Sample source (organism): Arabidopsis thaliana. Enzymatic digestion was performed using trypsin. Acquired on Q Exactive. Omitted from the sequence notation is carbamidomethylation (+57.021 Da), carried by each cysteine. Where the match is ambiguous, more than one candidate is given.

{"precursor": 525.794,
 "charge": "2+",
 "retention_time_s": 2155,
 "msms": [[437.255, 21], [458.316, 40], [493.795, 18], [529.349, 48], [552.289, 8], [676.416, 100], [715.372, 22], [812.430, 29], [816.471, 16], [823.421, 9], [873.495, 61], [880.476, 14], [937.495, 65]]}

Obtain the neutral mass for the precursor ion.
Using (m/z − 1.00728) × 2, the mass is 1049.573 Da.

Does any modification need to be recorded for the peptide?
Yes, as follows: oxidation on M4.

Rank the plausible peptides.
LGGM[+15.9949]FAGLLR
Reliability: 0.99

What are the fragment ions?
y4 458.316
p-CH4SO++ 493.795
y5 529.349
y6 676.416
y9-CH4SO 873.495
y8 880.476
y9 937.495

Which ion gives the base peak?
m/z 676.416 corresponds to y6, i.e. the last 6 residues (FAGLLR), charge 1+.

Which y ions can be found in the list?
y4, y5, y6, y8 and y9.

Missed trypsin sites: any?
It has none.

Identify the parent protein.
UPF0426 protein At1g28150, chloroplastic (At1g28150, Q9FZ89), residues 69 to 78.